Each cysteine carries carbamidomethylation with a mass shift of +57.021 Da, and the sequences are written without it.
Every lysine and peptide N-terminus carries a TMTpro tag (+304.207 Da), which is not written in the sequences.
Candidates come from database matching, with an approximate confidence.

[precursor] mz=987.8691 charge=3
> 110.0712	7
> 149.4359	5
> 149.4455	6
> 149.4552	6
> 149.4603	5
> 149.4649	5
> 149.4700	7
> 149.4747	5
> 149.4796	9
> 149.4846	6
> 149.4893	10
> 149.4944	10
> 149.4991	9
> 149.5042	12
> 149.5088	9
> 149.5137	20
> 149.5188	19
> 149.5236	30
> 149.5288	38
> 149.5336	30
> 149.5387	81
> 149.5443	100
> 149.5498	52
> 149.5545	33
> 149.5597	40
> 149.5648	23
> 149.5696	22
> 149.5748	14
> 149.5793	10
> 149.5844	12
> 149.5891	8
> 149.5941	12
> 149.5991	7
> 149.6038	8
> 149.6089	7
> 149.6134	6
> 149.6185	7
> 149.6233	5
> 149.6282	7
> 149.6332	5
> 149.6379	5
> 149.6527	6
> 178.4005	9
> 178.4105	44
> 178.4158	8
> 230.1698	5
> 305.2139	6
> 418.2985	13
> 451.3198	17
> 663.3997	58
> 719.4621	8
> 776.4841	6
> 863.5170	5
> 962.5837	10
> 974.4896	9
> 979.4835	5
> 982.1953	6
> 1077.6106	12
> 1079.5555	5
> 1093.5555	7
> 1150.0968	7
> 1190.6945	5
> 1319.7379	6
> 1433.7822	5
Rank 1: ISTLSGVDLENGTCSHPLIPDK [0.99]
PTMs: only the fixed ones
Molecular formula: C116[13C]14H215N29[15N]4O42S
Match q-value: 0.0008
Taxon: Homo sapiens
Labelled peaks: [(110.0712, "H immonium"), (305.2139, "intact tag"), (418.2985, "b1"), (451.3198, "y1"), (663.3997, "y3"), (719.4621, "b4"), (776.4841, "y4"), (863.5170, "b6"), (962.5837, "b7"), (979.4835, "b16-H2O²⁺"), (982.1953, "prec-NH3³⁺"), (1077.6106, "b8"), (1093.5555, "b18²⁺"), (1150.0968, "b19²⁺"), (1190.6945, "b9"), (1319.7379, "b10"), (1433.7822, "b11")]

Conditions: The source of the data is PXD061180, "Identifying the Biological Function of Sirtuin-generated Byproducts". The specimen is from Homo sapiens. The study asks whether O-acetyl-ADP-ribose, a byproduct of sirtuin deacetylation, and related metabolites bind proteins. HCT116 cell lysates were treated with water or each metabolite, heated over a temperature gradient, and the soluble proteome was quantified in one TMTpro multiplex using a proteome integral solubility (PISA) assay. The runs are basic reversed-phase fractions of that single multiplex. Sample conditions: strain: HCT116; material: cell lysate; extract: soluble fraction after 48-58 °C heat gradient; multiplexed treatments: water control, O-acetyl-ADP-ribose, ADP-ribose, nicotinamide, NAD, AMP (1 mM each). The proteins underwent trypsin digestion. Instrument used: Orbitrap Fusion Lumos. Fragmentation used: HCD.